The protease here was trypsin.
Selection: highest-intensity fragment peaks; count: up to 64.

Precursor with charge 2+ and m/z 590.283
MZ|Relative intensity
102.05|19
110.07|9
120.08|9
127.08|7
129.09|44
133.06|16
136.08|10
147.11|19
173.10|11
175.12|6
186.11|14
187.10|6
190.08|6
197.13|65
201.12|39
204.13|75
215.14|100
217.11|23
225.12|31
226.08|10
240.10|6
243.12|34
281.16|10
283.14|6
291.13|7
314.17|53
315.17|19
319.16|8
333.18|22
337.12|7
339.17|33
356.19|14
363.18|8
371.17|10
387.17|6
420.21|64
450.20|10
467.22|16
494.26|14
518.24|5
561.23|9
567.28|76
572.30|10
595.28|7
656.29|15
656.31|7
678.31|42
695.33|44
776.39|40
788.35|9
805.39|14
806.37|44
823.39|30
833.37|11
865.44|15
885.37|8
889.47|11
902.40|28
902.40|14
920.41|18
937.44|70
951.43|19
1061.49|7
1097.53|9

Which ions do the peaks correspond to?
a1 102.05
imm. F 120.08
y1 147.11
y2 204.13
a2 215.14
y3-H2O 315.17
y3 333.18
b3-H2O 339.17
internal-LNQ 356.19
internal-NQQ 371.17
y4 420.21
b4-H2O 467.22
internal-NQQF 518.24
y5 567.28
b5-H2O 595.28
y6-NH3 678.31
y6 695.33
y7-H2O 805.39
y7-NH3 806.37
y7 823.39
y8-NH3 920.41
y8 937.44

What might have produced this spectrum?
ELNQQFSEGK (confidence 99%)